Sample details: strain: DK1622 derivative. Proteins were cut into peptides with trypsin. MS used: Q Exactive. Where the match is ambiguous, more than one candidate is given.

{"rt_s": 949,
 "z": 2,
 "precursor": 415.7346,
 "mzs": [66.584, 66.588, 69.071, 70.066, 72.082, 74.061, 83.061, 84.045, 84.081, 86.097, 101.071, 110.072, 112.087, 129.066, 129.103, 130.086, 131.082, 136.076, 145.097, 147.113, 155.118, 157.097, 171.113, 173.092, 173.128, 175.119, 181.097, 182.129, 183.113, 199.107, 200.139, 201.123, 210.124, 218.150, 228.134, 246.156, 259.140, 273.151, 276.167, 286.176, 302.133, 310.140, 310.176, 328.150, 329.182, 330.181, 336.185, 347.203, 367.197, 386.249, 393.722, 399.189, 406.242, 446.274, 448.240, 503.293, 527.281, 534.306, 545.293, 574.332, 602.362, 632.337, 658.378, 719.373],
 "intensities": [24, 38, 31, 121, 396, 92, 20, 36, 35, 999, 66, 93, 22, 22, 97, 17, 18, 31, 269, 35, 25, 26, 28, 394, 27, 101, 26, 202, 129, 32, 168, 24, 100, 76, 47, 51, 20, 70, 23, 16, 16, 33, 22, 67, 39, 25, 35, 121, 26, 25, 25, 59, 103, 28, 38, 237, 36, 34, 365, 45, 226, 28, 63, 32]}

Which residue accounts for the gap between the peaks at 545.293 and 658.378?
The residue mass of leucine or isoleucine (L/I) is 113.084, which matches the gap of 113.085.

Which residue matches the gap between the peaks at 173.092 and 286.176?
For a gap of 113.084, the match is leucine or isoleucine (L/I), with residue mass 113.084.

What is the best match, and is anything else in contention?
TAIPTEAK
Confidence: 99%
Close rivals: none in contention

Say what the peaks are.
147.113 → y1
218.150 → y2
448.240 → y4
545.293 → y5
273.151 → y5++
658.378 → y6
173.092 → b2
286.176 → b3
129.103 → y1-H2O
130.086 → y1-NH3
200.139 → y2-H2O
201.123 → y2-NH3
329.182 → y3-H2O
527.281 → y5-H2O
74.061 → a1
145.097 → a2
171.113 → int. PT-CO
181.097 → int. PT-H2O
199.107 → int. PT
302.133 → int. TEA
310.140 → int. PTE-H2O
328.150 → int. PTE
399.189 → int. PTEA
70.066 → immonium P
84.045 → immonium E-H2O
84.081 → immonium K-NH3
86.097 → immonium L/I
Probably co-isolated: QVVGVATR (2+, m/z 415.25): y1 175.119, b2 228.134, y2 276.167, y3 347.203, y4 446.274, y5 503.293, y6 602.362